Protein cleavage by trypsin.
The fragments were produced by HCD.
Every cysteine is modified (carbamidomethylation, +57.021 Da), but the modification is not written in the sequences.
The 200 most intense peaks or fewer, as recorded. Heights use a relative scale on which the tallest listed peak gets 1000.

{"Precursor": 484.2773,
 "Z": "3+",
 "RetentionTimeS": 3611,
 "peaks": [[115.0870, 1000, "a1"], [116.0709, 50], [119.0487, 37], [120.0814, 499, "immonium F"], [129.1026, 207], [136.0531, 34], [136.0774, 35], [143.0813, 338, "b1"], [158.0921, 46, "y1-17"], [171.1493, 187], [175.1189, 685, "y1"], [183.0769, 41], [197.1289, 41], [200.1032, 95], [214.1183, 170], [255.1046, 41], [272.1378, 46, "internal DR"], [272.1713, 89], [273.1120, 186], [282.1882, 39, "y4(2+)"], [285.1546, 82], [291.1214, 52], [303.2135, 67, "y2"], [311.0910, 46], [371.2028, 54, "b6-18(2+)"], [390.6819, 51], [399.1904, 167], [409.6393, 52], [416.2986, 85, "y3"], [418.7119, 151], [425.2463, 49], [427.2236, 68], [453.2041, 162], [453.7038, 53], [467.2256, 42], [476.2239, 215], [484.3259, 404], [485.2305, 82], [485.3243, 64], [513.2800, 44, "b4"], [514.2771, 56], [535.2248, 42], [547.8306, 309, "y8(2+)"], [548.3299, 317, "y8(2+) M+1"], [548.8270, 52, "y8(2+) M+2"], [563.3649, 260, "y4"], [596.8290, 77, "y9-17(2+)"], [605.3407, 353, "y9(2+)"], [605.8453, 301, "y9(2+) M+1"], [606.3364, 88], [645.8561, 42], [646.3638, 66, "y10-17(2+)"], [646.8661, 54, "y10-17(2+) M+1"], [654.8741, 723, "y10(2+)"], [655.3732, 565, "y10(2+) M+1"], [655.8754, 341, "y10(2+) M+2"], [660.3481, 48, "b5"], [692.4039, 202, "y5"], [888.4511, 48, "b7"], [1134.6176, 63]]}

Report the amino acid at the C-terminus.
Arginine (R)

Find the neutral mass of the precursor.
Neutral mass: 1449.810 Da; formula: (m/z − 1.00728) × 3.

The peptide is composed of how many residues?
11 residues long.

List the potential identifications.
(+43.01)-VVDRFVEFLKR
Estimated probability: 99%

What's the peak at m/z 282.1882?
Identity of m/z 282.1882: y4(2+) - the last 4 residues (FLKR), charge 2+.

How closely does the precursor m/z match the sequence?
Calculated m/z 484.2770 implies an error of +0.6 ppm.